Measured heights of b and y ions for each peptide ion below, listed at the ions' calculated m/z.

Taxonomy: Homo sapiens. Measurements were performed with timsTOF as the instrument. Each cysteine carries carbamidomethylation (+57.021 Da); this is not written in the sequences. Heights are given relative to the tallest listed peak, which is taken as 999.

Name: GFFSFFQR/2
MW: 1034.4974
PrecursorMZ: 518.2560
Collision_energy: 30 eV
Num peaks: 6
303.18 264 y2
352.17 534 b3
450.25 591 y3
597.31 258 y4
684.35 999 y5
831.41 517 y6

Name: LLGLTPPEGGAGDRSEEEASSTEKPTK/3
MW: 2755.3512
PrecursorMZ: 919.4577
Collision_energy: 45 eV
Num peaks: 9
284.20 999 b3
345.21 623 y3
498.33 623 b5
821.48 427 b8
1032.97 999 y20++
1081.50 828 y21++
1130.02 367 y22++
1180.55 461 y23++
1265.60 632 y25++

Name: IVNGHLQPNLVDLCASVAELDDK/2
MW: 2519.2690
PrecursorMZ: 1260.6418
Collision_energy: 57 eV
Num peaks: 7
377.17 599 y3
490.25 483 y4
690.33 999 y6
789.40 391 y7
876.43 833 y8
947.47 400 y9
1220.58 208 y11

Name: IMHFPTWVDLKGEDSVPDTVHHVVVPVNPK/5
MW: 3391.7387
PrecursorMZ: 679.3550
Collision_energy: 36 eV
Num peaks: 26
244.17 391 y2
364.18 363 b6++
382.19 999 b3
457.28 603 y4
494.80 292 y9++
529.26 400 b4
554.33 618 y5
563.33 400 y10++
653.40 137 y6
663.39 504 y12++
720.90 396 y13++
727.36 533 b6
752.47 226 y7
769.43 825 y14++
777.89 325 b13++
835.41 467 b14++
851.53 269 y8
878.92 683 b15++
913.44 57 b7
984.51 669 y18++
988.59 297 y9
1012.51 288 b8
1034.50 226 b18++
1127.53 165 b9
1240.62 52 b10
1537.85 325 y14

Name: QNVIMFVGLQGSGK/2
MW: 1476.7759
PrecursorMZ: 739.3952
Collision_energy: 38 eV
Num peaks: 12
243.11 533 b2
342.18 871 b3
348.19 886 y4
476.25 473 y5
586.30 353 b5
589.33 496 y6
646.35 383 y7
745.42 631 y8
832.44 571 b7
892.49 503 y9
1023.53 999 y10
1136.61 668 y11

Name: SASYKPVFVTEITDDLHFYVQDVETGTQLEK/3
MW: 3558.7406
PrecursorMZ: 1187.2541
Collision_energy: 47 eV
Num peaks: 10
389.24 566 y3
517.30 493 y4
537.27 999 b5
675.37 746 y6
776.41 373 y7
979.52 590 b9
1004.53 903 y9
1119.53 337 y19++
1247.61 698 y11
1291.12 530 y22++

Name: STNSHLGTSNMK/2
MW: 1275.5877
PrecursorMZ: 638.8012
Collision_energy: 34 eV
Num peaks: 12
390.16 471 b4
392.20 327 y3
580.28 999 y5
637.30 768 y6
640.30 490 b6
750.38 528 y7
798.37 538 b8
885.41 817 b9
887.44 442 y8
999.45 327 b10
1088.52 86 y10
1130.49 432 b11

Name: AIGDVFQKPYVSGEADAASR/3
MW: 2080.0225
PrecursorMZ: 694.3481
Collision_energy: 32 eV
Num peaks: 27
357.18 751 b4
404.23 285 y4
432.20 478 y9++
456.25 381 b5
519.25 315 y5
590.29 484 y6
603.31 339 b6
609.83 394 b11++
611.79 194 y12++
653.35 515 b12++
675.84 527 y13++
719.33 466 y7
731.37 466 b7
739.87 623 y14++
746.38 497 b14++
776.35 569 y8
813.40 357 y15++
859.47 67 b8
862.93 381 y16++
863.39 793 y9
920.45 478 y17++
948.96 999 y18++
962.45 587 y10
1119.58 424 b10
1218.65 369 b11
1222.57 224 y12
1478.72 54 y14

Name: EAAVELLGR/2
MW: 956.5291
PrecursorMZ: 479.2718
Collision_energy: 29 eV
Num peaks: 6
345.22 410 y3
458.31 669 y4
587.35 999 y5
686.42 803 y6
757.46 321 y7
828.49 277 y8

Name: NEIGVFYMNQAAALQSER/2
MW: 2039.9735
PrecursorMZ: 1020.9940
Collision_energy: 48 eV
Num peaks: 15
357.18 706 b3
391.19 966 y3
513.27 966 b5
519.25 652 y4
632.34 825 y5
660.34 98 b6
703.37 706 y6
774.41 152 y7
823.40 695 b7
845.45 261 y8
954.44 652 b8
973.51 782 y9
1087.55 597 y10
1218.59 999 y11
1528.72 402 y13

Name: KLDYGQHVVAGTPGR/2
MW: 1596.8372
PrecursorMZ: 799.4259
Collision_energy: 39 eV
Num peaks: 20
242.19 572 b2
329.19 297 y3
357.21 243 b3
487.26 360 y5
520.28 508 b4
558.30 999 y6
577.30 225 b5
657.37 657 y7
705.36 270 b6
756.44 450 y8
842.42 378 b7
893.50 419 y9
941.48 283 b8
1021.55 234 y10
1040.55 274 b9
1078.58 274 y11
1111.59 338 b10
1168.61 225 b11
1241.64 234 y12
1269.66 243 b12